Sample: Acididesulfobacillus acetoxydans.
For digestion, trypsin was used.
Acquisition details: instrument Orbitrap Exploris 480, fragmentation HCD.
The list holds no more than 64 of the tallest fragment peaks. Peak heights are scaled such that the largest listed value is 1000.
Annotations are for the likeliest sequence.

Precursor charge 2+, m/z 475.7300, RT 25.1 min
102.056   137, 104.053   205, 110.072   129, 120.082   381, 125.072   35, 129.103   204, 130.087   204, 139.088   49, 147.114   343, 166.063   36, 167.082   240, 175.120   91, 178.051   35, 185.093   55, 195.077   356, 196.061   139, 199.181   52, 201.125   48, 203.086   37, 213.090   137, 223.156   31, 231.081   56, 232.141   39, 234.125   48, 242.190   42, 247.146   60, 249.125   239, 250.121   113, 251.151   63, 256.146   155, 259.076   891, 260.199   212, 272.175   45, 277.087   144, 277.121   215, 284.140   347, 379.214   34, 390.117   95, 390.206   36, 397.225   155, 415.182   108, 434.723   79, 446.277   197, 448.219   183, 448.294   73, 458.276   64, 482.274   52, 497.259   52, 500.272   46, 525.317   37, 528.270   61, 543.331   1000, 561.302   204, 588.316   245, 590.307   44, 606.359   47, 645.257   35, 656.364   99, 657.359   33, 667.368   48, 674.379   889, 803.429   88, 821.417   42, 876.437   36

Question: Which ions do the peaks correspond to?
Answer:
y(1) +K: 147.114
y(2) +L: 260.199
y(3) +W: 446.277
y(4) +P: 543.331
y(5) +M: 674.379
y(6) +M[+15.9949]: 821.417
b(2) +EM[+15.9949]: 277.087
y(1)-H2O: 129.103
y(1)-NH3: 130.087
y(2)-H2O: 242.190
y(4)-H2O: 525.317
b(2)-CH4SO: 213.090
b(2)-H2O: 259.076
b(3)-H2O: 390.117
a(1): 102.056
internal PW-CO: 256.146
internal PW: 284.140
internal PWL: 397.225
internal MPW: 415.182
internal MPWL: 528.270
Imm-M: 104.053

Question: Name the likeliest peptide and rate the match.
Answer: EM[+15.9949]MPWLK
Estimated confidence: 99%

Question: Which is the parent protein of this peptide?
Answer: Ketol-acid reductoisomerase (NADP(+)) (ilvC, A0A8S0XBV1), residues 323 to 329.

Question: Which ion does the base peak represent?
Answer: m/z 543.331 is labelled y(4), which refers to the last 4 residues (PWLK), charge 1+.

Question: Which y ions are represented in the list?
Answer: y1, y2, y3, y4, y5 and y6.

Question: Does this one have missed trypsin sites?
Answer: No.